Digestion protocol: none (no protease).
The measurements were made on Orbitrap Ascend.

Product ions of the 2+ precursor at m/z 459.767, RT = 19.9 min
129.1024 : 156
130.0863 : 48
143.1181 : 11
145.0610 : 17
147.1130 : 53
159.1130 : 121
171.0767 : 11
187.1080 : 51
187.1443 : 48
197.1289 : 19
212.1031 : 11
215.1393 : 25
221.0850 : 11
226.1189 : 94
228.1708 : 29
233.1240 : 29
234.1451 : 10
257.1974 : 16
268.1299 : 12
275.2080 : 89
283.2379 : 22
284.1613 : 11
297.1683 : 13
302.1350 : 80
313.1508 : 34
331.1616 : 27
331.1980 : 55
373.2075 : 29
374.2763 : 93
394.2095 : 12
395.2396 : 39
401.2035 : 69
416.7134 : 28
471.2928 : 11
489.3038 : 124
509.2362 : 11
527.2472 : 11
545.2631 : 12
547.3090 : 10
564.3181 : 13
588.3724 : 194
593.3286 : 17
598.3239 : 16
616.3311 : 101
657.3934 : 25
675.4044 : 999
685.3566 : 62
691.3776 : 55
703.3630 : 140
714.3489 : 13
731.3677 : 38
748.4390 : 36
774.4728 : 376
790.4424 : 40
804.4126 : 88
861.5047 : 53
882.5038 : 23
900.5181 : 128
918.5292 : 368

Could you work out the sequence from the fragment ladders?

A neutral mass of 917.519 Da follows from the precursor at m/z 459.767 with charge 2+.

y ladder from the C-terminus, baseline water + proton = 19.018:
y1 147.1130: +128.0952 = K
y2 275.2080: +128.0950 = K
y3 374.2763: +99.0683 = V
y4 489.3038: +115.0275 = D
y5 588.3724: +99.0686 = V
y6 675.4044: +87.0320 = S
y7 774.4728: +99.0684 = V
y8 861.5047: +87.0319 = S
Step from the final y ion to the whole peptide (MH+): 57.02 = G

b series, read from the N-terminus, starting from a proton (1.007):
b2 145.0610: +144.0537 = a gap consistent with G + S
b4 331.1616: +186.1006 = a gap consistent with S + V
b6 545.2631: +214.1015 = a gap consistent with D + V
Last b ion to MH+ minus water: 355.25 = a gap of unknown composition

Calculated mass 917.518 Da; matched peptide GSVSVDVKK.

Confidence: near certain, 99%
Annotation: y6 at 675.4044 | y7 at 774.4728 | parent at 918.5292 | y5 at 588.3724 | y1-H2O at 129.1024 | y4 at 489.3038 | internal SV-CO at 159.1130 | b3-H2O at 226.1189 | y3 at 374.2763 | y2 at 275.2080 | internal SVD at 302.1350 | internal VSVD at 401.2035 | y1 at 147.1130 | y8 at 861.5047 | internal SV at 187.1080 | y1-NH3 at 130.0863 | b4-H2O at 313.1508 | internal VK at 228.1708 | internal SVSV at 373.2075 | b4 at 331.1616 | y6-H2O at 657.3934 | b2 at 145.0610 | y2-H2O at 257.1974 | b6 at 545.2631 | y4-H2O at 471.2928 | b6-H2O at 527.2472
Likely also present: ITSPSTPSK (2+, m/z 459.25): b2 at 215.1393 | y2 at 234.1451 | y3 at 331.1980 | y6 at 616.3311 | y7 at 703.3630 | y8 at 804.4126